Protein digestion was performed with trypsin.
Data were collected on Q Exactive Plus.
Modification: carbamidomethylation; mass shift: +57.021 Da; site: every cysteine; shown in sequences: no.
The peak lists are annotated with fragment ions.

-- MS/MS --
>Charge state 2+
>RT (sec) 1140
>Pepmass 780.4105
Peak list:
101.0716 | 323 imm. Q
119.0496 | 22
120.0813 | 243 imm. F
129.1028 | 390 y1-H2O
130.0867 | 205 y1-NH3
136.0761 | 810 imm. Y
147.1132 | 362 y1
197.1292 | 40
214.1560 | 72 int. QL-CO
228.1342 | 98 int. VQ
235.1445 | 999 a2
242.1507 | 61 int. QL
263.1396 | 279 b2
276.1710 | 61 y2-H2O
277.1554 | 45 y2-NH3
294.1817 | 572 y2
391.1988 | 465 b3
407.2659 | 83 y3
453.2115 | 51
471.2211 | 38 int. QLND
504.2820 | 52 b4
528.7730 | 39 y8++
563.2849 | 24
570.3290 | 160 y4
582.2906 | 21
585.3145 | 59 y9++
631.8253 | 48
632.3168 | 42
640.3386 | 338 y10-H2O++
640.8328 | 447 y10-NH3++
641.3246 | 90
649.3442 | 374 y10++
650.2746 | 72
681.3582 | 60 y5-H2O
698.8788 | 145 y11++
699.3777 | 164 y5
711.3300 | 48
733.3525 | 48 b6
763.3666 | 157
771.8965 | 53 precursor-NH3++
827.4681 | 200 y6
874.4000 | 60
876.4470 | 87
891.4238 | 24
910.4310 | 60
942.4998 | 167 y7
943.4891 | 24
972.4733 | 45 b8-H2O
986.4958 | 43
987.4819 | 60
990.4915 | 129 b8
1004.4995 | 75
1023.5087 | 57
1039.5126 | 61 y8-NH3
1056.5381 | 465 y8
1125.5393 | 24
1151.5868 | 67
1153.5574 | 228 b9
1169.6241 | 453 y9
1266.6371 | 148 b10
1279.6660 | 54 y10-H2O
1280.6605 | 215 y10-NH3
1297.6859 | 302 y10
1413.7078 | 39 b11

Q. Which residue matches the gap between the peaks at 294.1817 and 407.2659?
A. It works out to 113.0842, which fits leucine or isoleucine (L/I) (residue mass 113.0841).

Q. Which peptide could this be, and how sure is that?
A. YVQLNDKEYIFK
Certainty: near certain, 99%